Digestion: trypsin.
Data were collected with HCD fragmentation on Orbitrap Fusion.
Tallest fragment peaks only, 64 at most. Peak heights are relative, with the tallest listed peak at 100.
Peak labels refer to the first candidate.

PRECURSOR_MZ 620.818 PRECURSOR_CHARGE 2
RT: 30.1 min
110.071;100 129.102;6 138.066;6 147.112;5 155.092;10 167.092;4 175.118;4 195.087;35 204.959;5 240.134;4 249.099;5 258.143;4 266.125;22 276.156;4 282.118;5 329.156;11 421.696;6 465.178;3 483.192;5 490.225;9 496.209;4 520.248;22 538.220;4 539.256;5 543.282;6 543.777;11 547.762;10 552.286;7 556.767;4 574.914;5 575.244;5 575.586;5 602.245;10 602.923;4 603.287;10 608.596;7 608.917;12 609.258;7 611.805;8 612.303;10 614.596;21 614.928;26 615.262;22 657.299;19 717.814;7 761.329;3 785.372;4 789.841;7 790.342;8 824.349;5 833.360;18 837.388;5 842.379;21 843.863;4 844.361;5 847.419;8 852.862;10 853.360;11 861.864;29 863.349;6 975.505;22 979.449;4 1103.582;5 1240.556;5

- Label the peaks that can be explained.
  147.112 = y1 +K, 276.156 = y2 +E, 847.419 = y7, 975.505 = y8 +K, 1103.582 = y9 +Q, 552.286 = y9++, 266.125 = b2 +HQ, 837.388 = b7, 547.762 = b9++ +KE, 129.102 = y1-H2O, 258.143 = y2-H2O, 543.282 = y9-H2O++, 543.777 = y9-NH3++, 249.099 = b2-NH3, 539.256 = b9-NH3++, 611.805 = prec-H2O++, 612.303 = prec-NH3++, 110.071 = imm(H)

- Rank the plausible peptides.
  1) HQKDEAQKEK, probability 0.99

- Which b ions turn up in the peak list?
  b2, b7 and b9.

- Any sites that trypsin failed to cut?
  2, located after K3 and K8.